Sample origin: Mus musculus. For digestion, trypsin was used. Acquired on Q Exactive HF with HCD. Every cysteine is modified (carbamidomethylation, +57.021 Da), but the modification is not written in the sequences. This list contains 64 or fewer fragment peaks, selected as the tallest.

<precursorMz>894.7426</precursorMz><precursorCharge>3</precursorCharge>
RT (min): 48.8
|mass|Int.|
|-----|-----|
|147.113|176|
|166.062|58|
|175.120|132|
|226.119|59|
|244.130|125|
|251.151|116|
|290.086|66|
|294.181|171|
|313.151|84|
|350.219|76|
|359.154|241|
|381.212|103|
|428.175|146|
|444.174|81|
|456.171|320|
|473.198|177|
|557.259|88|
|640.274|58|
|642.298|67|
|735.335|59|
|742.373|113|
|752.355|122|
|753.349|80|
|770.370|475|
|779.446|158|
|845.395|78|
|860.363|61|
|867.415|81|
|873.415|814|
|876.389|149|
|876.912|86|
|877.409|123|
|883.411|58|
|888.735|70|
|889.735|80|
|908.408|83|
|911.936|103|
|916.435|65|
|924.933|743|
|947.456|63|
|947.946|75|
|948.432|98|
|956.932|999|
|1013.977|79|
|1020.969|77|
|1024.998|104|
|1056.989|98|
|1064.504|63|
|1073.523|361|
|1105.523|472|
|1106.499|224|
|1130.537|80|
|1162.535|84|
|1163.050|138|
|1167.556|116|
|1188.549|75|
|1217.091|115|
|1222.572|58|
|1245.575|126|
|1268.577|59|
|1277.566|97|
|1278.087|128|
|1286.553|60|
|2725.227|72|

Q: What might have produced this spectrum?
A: KDDNPSLPPFERPEAEAM[Oxidation]CTSFK
Posterior probability: 99%
Competing matches: nothing close

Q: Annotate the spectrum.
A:
ion	m/z
y16 2+	956.932
precursor-CH4SO 3+	873.415
y16-CH4SO 2+	924.933
b7	770.370
y19 2+	1105.523
y19-CH4SO 2+	1073.523
b4-NH3	456.171
b3	359.154
b4	473.198
y1	147.113
y2	294.181
y22-CH4SO 2+	1245.575
b2	244.130
b7-H2O	752.355
a7	742.373
y18-CH4SO 2+	1024.998
b16 2+	911.936
y3	381.212
y16-NH3 2+	948.432
y18 2+	1056.989
y22 2+	1277.566
y20 2+	1162.535
y15 2+	908.408
b8	867.415
b7-NH3	753.349
y20-CH4SO 2+	1130.537
b18 2+	1020.969
precursor-H2O 3+	888.735
y5	642.298
b17 2+	947.456
y7	860.363
y11	1286.553
b22 2+	1268.577
b2-H2O	226.119
b11-H2O	1222.572

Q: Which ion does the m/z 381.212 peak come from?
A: The peak at m/z 381.212 belongs to y3, i.e. the last 3 residues (SFK), charge 1+.